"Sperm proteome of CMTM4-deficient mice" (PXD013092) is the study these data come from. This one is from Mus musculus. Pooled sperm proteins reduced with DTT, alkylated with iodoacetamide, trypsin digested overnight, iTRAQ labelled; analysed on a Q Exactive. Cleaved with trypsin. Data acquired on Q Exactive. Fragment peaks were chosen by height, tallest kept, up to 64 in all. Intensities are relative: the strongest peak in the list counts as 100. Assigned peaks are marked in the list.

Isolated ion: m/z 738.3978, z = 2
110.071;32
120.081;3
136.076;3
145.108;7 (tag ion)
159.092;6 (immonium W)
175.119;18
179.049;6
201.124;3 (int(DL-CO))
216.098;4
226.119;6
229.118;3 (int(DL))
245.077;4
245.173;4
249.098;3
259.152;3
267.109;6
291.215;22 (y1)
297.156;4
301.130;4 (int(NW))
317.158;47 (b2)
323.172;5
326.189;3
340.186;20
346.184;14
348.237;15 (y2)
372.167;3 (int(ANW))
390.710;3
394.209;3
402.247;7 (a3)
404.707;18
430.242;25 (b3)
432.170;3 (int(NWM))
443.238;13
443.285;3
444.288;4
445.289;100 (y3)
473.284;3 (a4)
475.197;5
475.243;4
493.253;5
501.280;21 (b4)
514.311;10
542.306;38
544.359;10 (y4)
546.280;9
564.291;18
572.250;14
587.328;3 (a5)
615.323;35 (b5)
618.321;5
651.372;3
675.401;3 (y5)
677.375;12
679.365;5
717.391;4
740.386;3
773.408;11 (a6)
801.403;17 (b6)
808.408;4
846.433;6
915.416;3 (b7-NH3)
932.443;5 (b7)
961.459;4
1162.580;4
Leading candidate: (+144.10)-GDLANWMVPGK(+144.10) (confidence 99%)
Modified residues: an iTRAQ 4-plex tag on the N-terminus and an iTRAQ 4-plex tag on K11
Calculated monoisotopic mass: 1474.7846 Da
Precursor mass error: -2.4 ppm
Explained intensity: 52%
Cleavages seen: 9 of 10
Observed mass: 1474.781 Da
Cleavage: one end was not made by the enzyme